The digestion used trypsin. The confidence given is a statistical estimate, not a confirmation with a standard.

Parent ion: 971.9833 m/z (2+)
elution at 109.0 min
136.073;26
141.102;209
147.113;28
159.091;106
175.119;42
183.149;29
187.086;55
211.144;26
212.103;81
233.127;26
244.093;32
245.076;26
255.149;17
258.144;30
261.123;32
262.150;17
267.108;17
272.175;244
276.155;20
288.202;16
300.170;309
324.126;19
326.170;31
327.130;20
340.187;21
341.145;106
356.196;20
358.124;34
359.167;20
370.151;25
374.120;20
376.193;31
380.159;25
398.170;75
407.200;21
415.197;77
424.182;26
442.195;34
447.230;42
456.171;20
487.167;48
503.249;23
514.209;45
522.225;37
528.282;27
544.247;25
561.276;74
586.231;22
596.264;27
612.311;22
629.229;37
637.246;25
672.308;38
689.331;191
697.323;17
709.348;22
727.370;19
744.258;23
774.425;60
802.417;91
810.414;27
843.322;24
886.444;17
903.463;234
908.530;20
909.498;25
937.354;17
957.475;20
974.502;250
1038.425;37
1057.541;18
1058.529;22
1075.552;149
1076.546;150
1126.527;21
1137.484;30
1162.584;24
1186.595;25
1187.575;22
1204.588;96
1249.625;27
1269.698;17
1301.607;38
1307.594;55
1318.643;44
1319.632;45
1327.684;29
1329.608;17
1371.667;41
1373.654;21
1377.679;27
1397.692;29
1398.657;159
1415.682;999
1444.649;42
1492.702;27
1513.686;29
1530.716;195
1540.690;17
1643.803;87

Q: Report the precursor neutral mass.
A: Applying (m/z − 1.00728) × 2 yields 1941.952 Da.

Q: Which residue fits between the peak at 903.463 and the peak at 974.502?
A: With a residue mass of 71.037, alanine (A) matches the gap of 71.039.

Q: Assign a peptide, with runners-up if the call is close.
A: IWLDPNETATIQNANSR (confidence 99%)

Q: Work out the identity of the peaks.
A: 159.091 Imm-W | 175.119 y1 | 212.103 internal PN | 244.093 internal NE | 262.150 y2 | 272.175 a2 | 300.170 b2 | 326.170 internal LDP | 327.130 internal DPN | 341.145 internal PNE | 359.167 y3-NH3 | 376.193 y3 | 415.197 internal WLD | 442.195 internal PNET | 447.230 y4 | 456.171 internal DPNE | 528.282 b4 | 544.247 y5-NH3 | 561.276 y5 | 672.308 y6-NH3 | 689.331 y6 | 802.417 y7 | 886.444 y8-NH3 | 903.463 y8 | 957.475 y9-NH3 | 974.502 y9 | 1057.541 y10-H2O | 1058.529 y10-NH3 | 1075.552 y10 | 1187.575 y11-NH3 | 1204.588 y11 | 1301.607 y12-NH3 | 1318.643 y12 | 1398.657 y13-NH3 | 1415.682 y13 | 1513.686 y14-NH3 | 1530.716 y14 | 1643.803 y15

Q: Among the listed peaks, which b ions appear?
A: b2 and b4.

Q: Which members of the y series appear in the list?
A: y1, y2, y3, y4, y5, y6, y7, y8, y9, y10, y11, y12, y13, y14 and y15.

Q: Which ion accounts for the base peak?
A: Identity of m/z 1415.682: y13 - the last 13 residues (PNETATIQNANSR), charge 1+.